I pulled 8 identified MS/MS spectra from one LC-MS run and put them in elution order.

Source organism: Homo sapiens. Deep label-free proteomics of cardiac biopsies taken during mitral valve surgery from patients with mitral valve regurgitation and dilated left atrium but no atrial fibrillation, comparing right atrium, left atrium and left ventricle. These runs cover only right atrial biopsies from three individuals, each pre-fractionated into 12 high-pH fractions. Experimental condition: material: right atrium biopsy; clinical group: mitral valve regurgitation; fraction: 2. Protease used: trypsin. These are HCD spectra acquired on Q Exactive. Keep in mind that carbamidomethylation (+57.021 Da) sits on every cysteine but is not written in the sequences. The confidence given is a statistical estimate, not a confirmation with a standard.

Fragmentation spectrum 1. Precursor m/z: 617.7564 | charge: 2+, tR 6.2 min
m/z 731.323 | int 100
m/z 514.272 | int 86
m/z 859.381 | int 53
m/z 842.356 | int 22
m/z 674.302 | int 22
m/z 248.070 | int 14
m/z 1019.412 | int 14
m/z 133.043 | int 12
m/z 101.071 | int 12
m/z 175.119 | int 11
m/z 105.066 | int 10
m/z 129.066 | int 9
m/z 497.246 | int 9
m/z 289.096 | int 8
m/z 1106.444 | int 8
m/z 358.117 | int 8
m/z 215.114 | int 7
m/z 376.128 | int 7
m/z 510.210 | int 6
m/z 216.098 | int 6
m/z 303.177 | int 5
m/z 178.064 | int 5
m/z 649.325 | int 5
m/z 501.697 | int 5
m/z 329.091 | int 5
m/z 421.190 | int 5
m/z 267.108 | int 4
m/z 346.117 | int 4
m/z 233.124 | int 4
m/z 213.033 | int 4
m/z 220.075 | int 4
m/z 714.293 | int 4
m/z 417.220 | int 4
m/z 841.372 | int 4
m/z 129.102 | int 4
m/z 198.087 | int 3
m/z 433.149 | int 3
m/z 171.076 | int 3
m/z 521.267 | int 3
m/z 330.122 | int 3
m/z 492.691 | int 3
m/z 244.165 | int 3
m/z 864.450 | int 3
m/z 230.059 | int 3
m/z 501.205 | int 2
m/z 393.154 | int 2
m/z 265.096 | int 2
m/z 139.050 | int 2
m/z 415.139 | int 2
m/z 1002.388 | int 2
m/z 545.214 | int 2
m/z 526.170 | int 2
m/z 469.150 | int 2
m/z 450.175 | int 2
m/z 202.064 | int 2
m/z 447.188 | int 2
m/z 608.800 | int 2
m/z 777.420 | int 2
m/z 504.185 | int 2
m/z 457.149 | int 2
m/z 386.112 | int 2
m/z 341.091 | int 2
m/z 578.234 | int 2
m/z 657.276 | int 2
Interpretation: GASCQGCPNQR
Probability correct: 0.99
Molecular formula: C45H75N19O18S2
Intensity explained: 81%
Bonds covered: 9 of 10
Explained peaks:
mz,ion
101.071,a2
129.066,b2
133.043,imm. C(cam)
175.119,y1
198.087,b3-H2O
216.098,b3
220.075,int(SC-CO)
230.059,int(SC-H2O)
248.070,int(SC)
289.096,int(CQ)
303.177,y2
346.117,int(CQG)
358.117,b4-H2O
376.128,b4
417.220,y3
433.149,int(SCQG)
497.246,y4-NH3
501.697,y8-NH3++
504.185,b5
510.210,y8++
514.272,y4
545.214,y9-NH3++
657.276,y5-NH3
674.302,y5
714.293,y6-NH3
731.323,y6
842.356,y7-NH3
859.381,y7
1002.388,y8-NH3
1019.412,y8
1106.444,y9

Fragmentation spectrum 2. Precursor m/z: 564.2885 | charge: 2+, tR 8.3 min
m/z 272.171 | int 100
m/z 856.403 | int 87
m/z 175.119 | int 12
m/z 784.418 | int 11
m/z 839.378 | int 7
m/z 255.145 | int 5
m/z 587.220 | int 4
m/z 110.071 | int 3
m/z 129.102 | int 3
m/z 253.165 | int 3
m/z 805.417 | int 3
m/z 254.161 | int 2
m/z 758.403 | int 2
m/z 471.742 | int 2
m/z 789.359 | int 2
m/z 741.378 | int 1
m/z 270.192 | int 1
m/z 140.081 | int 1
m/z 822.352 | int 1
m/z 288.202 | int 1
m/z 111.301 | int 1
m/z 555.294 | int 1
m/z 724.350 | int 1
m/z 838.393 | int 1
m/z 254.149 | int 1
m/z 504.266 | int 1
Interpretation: LRHNGYDPR
Probability correct: 0.99
Molecular formula: C48H74N18O14
Intensity explained: 87%
Bonds covered: 4 of 8
Explained peaks:
mz,ion
110.071,imm. H
175.119,y1
253.165,b2-NH3
254.161,y2-H2O
255.145,y2-NH3
270.192,b2
272.171,y2
504.266,b4-NH3
724.350,b6-NH3
741.378,b6
838.393,b7-H2O
839.378,b7-NH3
856.403,b7

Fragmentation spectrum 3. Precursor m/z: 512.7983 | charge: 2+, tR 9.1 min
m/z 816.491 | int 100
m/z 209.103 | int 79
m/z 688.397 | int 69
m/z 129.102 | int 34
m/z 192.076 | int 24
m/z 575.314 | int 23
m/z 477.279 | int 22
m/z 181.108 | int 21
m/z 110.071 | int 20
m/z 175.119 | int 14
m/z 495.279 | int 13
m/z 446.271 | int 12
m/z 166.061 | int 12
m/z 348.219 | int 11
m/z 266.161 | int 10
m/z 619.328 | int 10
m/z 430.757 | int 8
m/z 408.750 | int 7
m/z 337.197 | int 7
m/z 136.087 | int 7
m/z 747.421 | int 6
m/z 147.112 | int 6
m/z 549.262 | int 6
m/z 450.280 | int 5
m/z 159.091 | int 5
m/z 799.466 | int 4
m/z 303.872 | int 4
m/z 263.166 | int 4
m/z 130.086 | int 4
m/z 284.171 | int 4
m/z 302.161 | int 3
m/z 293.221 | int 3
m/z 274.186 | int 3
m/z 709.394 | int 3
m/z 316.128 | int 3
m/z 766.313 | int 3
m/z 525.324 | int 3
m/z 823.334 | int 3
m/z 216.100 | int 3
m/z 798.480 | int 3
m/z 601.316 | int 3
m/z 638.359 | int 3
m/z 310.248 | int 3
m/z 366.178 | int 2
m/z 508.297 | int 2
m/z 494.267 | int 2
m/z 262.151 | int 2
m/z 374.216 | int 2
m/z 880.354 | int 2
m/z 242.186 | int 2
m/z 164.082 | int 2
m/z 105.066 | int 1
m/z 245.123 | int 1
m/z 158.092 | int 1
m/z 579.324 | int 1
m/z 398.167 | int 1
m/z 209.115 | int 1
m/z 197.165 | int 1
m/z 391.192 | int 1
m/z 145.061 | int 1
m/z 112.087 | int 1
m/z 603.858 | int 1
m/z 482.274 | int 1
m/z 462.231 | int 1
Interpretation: AHKLEAISR
Probability correct: 0.99
Molecular formula: C44H77N15O13
Intensity explained: 65%
Bonds covered: 7 of 8
Explained peaks:
mz,ion
110.071,imm. H
112.087,imm. R-NH3
158.092,y1-NH3
175.119,y1
181.108,a2
209.103,b2
242.186,int(KL)
245.123,y2-NH3
262.151,y2
266.161,int(HK)
337.197,b3
408.750,y7++
446.271,y4
450.280,b4
477.279,y8++
575.314,y5
579.324,b5
688.397,y6
798.480,y7-H2O
799.466,y7-NH3
816.491,y7

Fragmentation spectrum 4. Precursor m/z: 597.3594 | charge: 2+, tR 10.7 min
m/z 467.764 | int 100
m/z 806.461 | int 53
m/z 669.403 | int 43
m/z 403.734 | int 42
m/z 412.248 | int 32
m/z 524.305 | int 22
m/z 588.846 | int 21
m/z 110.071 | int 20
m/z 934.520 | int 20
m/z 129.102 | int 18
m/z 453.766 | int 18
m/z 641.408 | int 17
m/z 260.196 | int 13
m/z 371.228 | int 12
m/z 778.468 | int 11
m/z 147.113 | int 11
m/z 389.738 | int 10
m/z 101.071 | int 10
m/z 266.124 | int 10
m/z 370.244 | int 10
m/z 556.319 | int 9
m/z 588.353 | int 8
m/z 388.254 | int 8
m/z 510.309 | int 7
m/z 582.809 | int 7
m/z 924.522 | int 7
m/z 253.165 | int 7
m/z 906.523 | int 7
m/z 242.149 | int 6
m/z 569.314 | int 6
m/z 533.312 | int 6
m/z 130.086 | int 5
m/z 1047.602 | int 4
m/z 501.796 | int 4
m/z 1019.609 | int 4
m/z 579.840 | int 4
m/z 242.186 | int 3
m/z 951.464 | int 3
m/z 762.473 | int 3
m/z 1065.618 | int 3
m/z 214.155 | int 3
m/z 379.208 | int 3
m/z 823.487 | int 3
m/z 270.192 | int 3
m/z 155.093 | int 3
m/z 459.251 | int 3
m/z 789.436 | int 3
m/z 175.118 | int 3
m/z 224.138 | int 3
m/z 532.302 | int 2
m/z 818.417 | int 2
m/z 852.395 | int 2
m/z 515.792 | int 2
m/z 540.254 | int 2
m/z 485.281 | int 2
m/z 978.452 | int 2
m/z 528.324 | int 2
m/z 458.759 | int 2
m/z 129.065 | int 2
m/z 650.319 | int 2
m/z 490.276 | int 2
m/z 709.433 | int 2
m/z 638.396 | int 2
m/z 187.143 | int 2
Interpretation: IRSQAIHQLK
Probability correct: 0.99
Molecular formula: C52H92N18O14
Intensity explained: 80%
Bonds covered: 7 of 9
Explained peaks:
mz,ion
101.071,imm. Q
110.071,imm. H
129.102,y1-H2O
130.086,y1-NH3
147.113,y1
214.155,int(QL-CO)
242.149,int(QL)
242.186,y2-H2O
253.165,b2-NH3
260.196,y2
266.124,int(HQ)
270.192,b2
370.244,y3-H2O
371.228,y3-NH3
379.208,int(IHQ)
388.254,y3
403.734,b7++
458.759,b8-H2O++
459.251,b8-NH3++
467.764,b8++
485.281,b4
515.792,b9-NH3++
524.305,b9++
528.324,a5
532.302,y9-NH3++
556.319,b5
588.353,precursor-H2O++
588.846,precursor-NH3++
638.396,y5
641.408,a6
669.403,b6
709.433,y6
778.468,a7
789.436,b7-NH3
806.461,b7
906.523,a8
924.522,y8
934.520,b8
1019.609,a9
1047.602,b9

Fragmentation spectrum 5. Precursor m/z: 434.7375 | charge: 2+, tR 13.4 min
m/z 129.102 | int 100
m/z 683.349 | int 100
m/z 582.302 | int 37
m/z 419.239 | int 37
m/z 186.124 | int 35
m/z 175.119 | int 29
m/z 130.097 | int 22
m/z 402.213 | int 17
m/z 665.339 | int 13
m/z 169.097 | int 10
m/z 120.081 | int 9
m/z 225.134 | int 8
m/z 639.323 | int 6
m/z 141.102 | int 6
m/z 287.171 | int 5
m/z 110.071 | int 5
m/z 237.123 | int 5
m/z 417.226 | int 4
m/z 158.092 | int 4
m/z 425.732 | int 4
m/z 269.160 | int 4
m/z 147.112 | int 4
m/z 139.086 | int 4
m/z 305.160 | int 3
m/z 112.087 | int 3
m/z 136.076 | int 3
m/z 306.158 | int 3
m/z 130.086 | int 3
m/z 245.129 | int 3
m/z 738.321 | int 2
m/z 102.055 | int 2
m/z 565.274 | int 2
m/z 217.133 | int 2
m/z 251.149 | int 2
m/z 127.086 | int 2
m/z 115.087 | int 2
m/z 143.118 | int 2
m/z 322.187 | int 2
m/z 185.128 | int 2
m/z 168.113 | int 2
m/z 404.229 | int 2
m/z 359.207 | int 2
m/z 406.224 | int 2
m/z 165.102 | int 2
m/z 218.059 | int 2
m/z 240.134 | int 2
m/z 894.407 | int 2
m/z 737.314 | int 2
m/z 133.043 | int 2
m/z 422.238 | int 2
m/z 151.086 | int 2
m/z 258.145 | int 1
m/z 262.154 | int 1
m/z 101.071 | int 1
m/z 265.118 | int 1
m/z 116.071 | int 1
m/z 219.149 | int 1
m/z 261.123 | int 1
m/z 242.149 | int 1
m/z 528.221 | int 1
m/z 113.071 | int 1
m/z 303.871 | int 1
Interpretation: GKTYPFR
Probability correct: 0.99
Molecular formula: C41H61N11O10
Intensity explained: 61%
Bonds covered: 6 of 6
Explained peaks:
mz,ion
112.087,imm. R-NH3
120.081,imm. F
136.076,imm. Y
158.092,y1-NH3
168.113,b2-H2O
169.097,b2-NH3
175.119,y1
186.124,b2
217.133,int(PF-CO)
237.123,int(TY-CO)
245.129,int(PF)
261.123,int(YP)
265.118,int(TY)
269.160,b3-H2O
287.171,b3
305.160,y2-NH3
322.187,y2
402.213,y3-NH3
406.224,y6++
419.239,y3
425.732,precursor-H2O++
565.274,y4-NH3
582.302,y4
665.339,y5-H2O
683.349,y5

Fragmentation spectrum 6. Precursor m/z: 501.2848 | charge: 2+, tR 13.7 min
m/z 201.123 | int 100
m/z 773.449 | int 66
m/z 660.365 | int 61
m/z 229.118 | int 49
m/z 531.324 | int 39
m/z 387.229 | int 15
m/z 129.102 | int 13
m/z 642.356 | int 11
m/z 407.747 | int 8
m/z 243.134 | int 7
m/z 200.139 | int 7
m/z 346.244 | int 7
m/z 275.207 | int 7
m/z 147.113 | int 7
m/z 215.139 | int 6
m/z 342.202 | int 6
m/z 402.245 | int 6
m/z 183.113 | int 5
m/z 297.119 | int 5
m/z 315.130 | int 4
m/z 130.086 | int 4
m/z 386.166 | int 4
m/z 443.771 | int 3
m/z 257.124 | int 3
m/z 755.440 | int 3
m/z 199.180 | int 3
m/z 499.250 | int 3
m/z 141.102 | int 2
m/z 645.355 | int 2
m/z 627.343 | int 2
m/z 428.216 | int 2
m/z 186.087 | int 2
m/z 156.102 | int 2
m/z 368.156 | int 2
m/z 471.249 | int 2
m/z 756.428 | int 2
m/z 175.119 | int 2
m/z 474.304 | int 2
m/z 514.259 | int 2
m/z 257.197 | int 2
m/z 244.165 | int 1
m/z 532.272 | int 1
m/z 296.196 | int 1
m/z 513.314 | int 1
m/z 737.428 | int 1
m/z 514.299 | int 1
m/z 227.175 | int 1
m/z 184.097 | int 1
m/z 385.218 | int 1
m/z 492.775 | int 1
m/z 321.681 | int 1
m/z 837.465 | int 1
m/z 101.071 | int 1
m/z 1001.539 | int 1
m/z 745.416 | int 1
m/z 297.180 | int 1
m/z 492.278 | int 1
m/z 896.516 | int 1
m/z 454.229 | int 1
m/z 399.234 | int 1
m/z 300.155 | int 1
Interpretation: DLLEGQAKK
Probability correct: 0.99
Molecular formula: C43H76N12O15
Intensity explained: 90%
Bonds covered: 8 of 8
Explained peaks:
mz,ion
101.071,imm. Q
129.102,y1-H2O
130.086,y1-NH3
147.113,y1
186.087,int(GQ)
199.180,int(LL-CO)
200.139,int(AK)
201.123,a2
215.139,int(LE-CO)
227.175,int(LL)
229.118,b2
243.134,int(LE)
257.124,int(GQA)
257.197,y2-H2O
275.207,y2
297.119,int(EGQ-H2O)
300.155,int(LEG)
315.130,int(EGQ)
321.681,y6-H2O++
342.202,b3
346.244,y3
385.218,int(GQAK)
386.166,int(EGQA)
387.229,y7++
428.216,int(LEGQ)
443.771,y8++
471.249,b4
474.304,y4
492.278,precursor-H2O++
492.775,precursor-NH3++
514.299,y5-NH3
531.324,y5
642.356,y6-H2O
660.365,y6
755.440,y7-H2O
756.428,y7-NH3
773.449,y7

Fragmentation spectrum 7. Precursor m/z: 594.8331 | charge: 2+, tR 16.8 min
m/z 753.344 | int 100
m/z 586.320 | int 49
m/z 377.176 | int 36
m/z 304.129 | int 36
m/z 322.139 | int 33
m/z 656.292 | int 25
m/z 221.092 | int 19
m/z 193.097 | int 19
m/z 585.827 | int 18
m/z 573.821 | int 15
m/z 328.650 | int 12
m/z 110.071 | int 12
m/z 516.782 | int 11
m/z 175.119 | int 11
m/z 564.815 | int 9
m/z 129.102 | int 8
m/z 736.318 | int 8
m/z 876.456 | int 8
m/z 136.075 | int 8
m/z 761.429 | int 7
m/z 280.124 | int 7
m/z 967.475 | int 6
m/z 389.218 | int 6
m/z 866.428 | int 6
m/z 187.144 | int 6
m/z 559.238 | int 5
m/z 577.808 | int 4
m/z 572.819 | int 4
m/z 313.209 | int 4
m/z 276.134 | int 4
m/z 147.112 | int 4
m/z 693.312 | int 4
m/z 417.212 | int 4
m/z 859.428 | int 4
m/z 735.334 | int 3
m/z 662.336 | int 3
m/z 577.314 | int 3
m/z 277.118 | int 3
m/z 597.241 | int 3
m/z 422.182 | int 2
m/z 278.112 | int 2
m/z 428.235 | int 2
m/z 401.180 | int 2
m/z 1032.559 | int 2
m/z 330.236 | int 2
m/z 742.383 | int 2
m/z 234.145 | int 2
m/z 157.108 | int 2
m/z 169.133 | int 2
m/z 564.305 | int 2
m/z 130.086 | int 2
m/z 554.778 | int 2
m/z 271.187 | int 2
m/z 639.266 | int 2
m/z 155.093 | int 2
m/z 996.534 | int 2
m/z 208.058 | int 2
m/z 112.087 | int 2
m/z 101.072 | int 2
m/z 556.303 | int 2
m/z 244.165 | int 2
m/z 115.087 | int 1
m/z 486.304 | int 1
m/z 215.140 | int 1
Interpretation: RRDQFPLTR
Probability correct: 0.99
Molecular formula: C51H85N19O14
Intensity explained: 22%
Bonds covered: 5 of 8
Explained peaks:
mz,ion
101.072,imm. Q
112.087,imm. R-NH3
157.108,y1-H2O
175.119,y1
313.209,b2
428.235,b3
486.304,y4
516.782,y8++
585.827,precursor-H2O++
586.320,precursor-NH3++
761.429,y6
859.428,y7-NH3
876.456,y7
996.534,b8-H2O
1032.559,y8
Likely interfering peptide: GYTLPPHCSR [z=2] - b2 221.092, b3 322.139, y3 422.182, y4 559.238, y5 656.292, y6 753.344, y7 866.428, y8 967.475

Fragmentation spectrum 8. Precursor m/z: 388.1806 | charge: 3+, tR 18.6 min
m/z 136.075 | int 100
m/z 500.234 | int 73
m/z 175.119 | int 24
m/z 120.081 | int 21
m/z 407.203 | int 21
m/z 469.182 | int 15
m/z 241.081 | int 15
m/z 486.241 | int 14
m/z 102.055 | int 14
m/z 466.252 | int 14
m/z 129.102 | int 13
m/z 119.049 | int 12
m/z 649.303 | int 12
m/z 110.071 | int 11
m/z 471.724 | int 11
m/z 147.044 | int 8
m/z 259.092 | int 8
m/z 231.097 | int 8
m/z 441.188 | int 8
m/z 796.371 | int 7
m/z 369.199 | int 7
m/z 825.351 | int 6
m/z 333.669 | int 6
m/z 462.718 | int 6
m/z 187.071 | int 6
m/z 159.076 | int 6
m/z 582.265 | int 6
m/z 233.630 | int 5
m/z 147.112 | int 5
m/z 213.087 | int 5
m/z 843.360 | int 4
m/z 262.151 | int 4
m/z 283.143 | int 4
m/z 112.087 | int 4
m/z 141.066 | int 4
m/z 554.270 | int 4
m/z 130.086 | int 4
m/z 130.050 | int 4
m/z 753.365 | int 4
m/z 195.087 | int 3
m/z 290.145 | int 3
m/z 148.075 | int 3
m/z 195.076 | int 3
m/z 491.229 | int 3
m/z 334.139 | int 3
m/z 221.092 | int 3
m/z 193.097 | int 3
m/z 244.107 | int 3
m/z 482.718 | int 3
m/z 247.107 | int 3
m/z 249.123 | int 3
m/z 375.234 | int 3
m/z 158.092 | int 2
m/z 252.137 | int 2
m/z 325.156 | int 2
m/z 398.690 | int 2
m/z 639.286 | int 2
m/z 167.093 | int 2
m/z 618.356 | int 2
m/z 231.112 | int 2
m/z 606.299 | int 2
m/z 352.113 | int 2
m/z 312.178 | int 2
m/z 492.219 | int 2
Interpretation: YGEFYGRDR
Probability correct: 0.99
Molecular formula: C52H71N15O16
Intensity explained: 62%
Bonds covered: 7 of 8
Explained peaks:
mz,ion
102.055,imm. E
112.087,imm. R-NH3
120.081,imm. F
136.075,imm. Y
158.092,y1-NH3
159.076,int(GE-CO)
175.119,y1
187.071,int(GE)
193.097,a2
221.092,b2
252.137,y4++
290.145,y2
325.156,y5-NH3++
333.669,y5++
334.139,int(GEF)
398.690,y6-NH3++
407.203,y6++
462.718,y7-H2O++
471.724,y7++
486.241,y4-NH3
491.229,y8-H2O++
492.219,int(YGRD)
500.234,y8++
649.303,y5-NH3
796.371,y6-NH3